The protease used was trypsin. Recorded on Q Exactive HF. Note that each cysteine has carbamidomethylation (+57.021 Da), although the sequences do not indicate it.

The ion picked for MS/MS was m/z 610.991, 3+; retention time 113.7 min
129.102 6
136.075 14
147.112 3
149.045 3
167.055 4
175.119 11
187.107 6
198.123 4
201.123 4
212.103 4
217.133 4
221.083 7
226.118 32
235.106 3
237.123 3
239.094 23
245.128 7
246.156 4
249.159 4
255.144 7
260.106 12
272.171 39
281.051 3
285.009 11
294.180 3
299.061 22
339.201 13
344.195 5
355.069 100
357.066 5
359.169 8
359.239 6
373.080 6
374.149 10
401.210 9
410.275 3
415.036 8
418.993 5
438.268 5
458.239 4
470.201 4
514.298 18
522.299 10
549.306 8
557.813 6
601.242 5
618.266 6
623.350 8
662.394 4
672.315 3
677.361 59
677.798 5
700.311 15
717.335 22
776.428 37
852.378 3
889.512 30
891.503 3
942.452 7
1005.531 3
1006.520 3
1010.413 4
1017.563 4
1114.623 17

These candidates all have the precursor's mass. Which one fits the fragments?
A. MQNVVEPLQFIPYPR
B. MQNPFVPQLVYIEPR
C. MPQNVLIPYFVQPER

Chosen: B (MQNPFVPQLVYIEPR). Matched b and y ions: 4 for A, 15 for B and 2 for C.

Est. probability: 0.99
Fragment annotation: 677.361: y5, 272.171: y2, 776.428: y6, 226.118: internal PQ, 889.512: y7, 717.335: b6, 514.298: y4, 1114.623: y9, 700.311: b6-NH3, 136.075: immonium Y, 339.201: internal PQL, 260.106: b2, 175.119: y1, 374.149: b3, 401.210: y3, 549.306: y9-NH3++, 359.169: internal NPF, 245.128: internal PF, 942.452: b8, 255.144: y2-NH3, 557.813: y9++, 618.266: b5, 601.242: b5-NH3, 344.195: internal PFV, 438.268: internal VPQL, 217.133: internal PF-CO, 212.103: internal NP, 458.239: internal NPFV, 198.123: internal PQ-CO, 1017.563: y8